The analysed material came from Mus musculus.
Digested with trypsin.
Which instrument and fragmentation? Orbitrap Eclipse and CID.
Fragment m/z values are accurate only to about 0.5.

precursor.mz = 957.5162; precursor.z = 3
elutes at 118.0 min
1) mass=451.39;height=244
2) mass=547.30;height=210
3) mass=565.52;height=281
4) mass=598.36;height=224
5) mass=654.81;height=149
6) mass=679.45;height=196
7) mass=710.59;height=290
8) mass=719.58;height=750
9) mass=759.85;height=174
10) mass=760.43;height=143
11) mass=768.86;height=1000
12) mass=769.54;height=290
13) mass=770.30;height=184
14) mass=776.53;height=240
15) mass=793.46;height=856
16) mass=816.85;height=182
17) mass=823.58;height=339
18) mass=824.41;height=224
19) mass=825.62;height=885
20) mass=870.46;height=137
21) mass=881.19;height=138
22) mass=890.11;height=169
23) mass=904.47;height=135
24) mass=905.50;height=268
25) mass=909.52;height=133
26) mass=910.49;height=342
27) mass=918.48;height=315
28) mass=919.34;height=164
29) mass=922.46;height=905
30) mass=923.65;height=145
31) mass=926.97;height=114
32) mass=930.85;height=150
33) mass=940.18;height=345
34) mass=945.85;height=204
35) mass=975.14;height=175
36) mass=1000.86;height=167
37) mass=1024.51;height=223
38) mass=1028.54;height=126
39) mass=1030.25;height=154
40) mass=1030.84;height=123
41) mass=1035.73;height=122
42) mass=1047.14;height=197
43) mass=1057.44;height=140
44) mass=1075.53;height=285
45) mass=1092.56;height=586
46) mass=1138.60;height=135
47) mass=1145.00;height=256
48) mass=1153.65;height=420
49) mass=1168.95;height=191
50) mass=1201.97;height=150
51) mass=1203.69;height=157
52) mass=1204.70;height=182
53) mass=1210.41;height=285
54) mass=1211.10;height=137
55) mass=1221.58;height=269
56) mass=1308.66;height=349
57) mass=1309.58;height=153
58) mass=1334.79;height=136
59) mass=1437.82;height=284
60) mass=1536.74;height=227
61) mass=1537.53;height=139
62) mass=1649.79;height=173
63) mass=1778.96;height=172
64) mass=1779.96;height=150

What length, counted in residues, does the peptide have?
20 residues in total.

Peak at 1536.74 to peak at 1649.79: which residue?
Measured gap 113.05 versus residue mass 113.08: a match to leucine or isoleucine (L/I).

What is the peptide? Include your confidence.
(tmtpro)-ELYLSNNGIEVIEGLENNNK(tmtpro)
Confidence in the match: secure, 99%

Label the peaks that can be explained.
| m/z | ion |
|---|---|
| 451.39 | y1 |
| 547.30 | b2 or y2-H2O |
| 565.52 | y2 |
| 679.45 | y3 |
| 710.59 | b3 or b10-H2O^2 |
| 719.58 | b10^2 |
| 759.85 | b11-H2O^2 |
| 768.86 | b11^2 |
| 793.46 | y4 |
| 823.58 | b4 |
| 824.41 | b4 M+1 |
| 825.62 | b12^2 |
| 881.19 | b13-H2O^2 |
| 890.11 | b13^2 |
| 904.47 | y5-H2O |
| 905.50 | y5-NH3 |
| 909.52 | b14-H2O^2 |
| 910.49 | b5 |
| 918.48 | b14^2 |
| 922.46 | y5 |
| 923.65 | y5 M+1 |
| 975.14 | b15^2 |
| 1024.51 | b6 or y16^2 |
| 1035.73 | y6 |
| 1075.53 | y7-NH3 |
| 1092.56 | y7 |
| 1138.60 | b7 |
| 1153.65 | b18^2 |
| 1203.69 | y8-H2O |
| 1204.70 | y8-NH3 |
| 1221.58 | y8 |
| 1308.66 | b9 |
| 1309.58 | b9 M+1 |
| 1334.79 | y9 |
| 1437.82 | b10 |
| 1536.74 | b11 |
| 1649.79 | b12 |
| 1778.96 | b13 |
| 1779.96 | b13 M+1 |

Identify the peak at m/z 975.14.
The signal at m/z 975.14 corresponds to b15^2, namely the first 15 residues (ELYLSNNGIEVIEGL), charge 2+.

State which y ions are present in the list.
y1, y2, y3, y4, y5, y6, y7, y8 and y9.

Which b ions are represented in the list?
b4, b5, b7, b9, b10, b11, b12, b13, b14, b15 and b18.

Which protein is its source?
Protein phosphatase 1 regulatory subunit 7 (Ppp1r7, Q3UM45), residues 257 to 276.